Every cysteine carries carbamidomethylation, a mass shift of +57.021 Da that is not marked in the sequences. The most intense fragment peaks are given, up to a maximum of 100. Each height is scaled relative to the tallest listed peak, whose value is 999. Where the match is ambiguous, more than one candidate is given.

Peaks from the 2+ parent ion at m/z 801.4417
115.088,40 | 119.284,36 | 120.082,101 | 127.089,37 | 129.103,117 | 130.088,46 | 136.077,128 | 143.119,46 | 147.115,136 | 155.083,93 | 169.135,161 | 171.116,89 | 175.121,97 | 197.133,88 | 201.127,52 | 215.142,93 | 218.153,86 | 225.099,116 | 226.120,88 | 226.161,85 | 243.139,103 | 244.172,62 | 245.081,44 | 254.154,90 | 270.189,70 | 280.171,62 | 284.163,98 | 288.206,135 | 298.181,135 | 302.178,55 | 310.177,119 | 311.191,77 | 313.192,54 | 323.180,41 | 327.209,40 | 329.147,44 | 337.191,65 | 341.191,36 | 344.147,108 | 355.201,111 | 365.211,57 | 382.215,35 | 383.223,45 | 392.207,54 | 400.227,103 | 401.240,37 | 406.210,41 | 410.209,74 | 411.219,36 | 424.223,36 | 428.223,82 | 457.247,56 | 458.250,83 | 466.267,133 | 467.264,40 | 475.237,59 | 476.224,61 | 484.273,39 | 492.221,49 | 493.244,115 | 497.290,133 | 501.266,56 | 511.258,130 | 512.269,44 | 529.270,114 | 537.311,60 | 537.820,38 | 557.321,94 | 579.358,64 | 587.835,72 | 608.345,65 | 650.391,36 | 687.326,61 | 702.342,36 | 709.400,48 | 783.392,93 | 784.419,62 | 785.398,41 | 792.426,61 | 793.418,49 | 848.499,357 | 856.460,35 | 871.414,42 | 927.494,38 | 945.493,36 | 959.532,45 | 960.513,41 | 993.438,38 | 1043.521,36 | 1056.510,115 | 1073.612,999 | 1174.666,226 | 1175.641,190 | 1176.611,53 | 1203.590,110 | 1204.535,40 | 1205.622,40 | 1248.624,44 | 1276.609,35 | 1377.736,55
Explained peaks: imm F at 120.082, y1-H2O at 129.103, y1-NH3 at 130.088, y1 at 147.115, y2-NH3 at 201.127, y2 at 218.153, internal GPV at 254.154, internal PVT-H2O at 280.171, internal PVT at 298.181, b4 at 329.147, internal GPVT at 355.201, a5 at 400.227, b5-H2O at 410.209, internal TPQP at 424.223, b5 at 428.223, y4 at 466.267, b6-H2O at 511.258, b6 at 529.270, y10²⁺ at 537.311, y5 at 579.358, y11²⁺ at 587.835, internal PQPTAL at 608.345, y6 at 650.391, p-H2O²⁺ at 792.426, y8 at 848.499, y9-NH3 at 959.532, y10 at 1073.612, y11 at 1174.666
Call: SSGPVTPQPTALTFAK
ID confidence: 99%
Modifications: none | Formula: C72H116N18O23 | Theoretical neutral mass: 1600.8461 Da | Intensity explained: 43% | Cleavages seen: 9 of 15 | Cleavage: one end was not made by the enzyme | Order not shown by the fragments: S1-P4, P7-Q8, P9-T10, T13-F14

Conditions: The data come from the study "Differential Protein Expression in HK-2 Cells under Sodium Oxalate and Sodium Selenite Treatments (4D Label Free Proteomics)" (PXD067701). The sample was taken from Homo sapiens. Experimental condition: strain: HK-2; material: cells. Proteolysis: trypsin. Data were collected with HCD fragmentation on Q Exactive.